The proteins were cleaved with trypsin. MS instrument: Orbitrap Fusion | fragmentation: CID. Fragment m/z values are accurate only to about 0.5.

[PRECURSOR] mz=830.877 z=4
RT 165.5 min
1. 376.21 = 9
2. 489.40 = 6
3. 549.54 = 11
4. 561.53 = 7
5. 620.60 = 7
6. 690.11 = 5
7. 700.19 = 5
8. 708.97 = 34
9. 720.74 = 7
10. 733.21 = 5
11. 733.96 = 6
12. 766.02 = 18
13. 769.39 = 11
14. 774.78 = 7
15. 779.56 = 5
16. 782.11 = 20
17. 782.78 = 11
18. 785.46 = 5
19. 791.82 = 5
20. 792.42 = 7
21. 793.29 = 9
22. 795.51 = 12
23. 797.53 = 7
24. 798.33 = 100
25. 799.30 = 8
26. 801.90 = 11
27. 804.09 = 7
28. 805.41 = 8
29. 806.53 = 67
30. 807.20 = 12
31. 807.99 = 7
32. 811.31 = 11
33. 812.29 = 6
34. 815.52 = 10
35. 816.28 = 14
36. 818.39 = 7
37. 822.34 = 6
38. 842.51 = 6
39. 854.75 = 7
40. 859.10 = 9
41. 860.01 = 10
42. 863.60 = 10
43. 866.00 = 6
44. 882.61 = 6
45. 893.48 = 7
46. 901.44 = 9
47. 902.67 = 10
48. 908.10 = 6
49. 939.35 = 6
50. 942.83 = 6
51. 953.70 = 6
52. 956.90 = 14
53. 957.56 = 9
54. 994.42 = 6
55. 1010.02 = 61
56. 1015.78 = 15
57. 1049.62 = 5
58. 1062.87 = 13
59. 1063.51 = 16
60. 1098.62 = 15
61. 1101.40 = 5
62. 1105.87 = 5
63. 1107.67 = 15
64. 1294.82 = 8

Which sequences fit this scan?
(tmt)-ELDDISLT(ph)PDPEPTHEDPNYLMANER (0.85); else (tmt)-ELDDIS(ph)LTPDPEPTHEDPNYLMANER (0.10)
Too few site-determining ions to place the modification firmly.

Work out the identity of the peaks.
806.53	prec-98^4
708.97	y18^3
1015.78	b7
1107.67	y9 or b17^2
1098.62	b8-98 or b17-18^2
956.90	y16^2
795.51	y13^2
815.52	b5
902.67	b6
1294.82	b20^2
620.60	y5
797.53	b5-18
489.40	y4

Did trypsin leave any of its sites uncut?
Missed sites: 0.

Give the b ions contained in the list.
b5, b6, b7 and b20.

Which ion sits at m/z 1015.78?
The peak at m/z 1015.78 is b7: the first 7 residues (ELDDISL), charge 1+.

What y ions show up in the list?
y4, y5, y13, y16 and y18.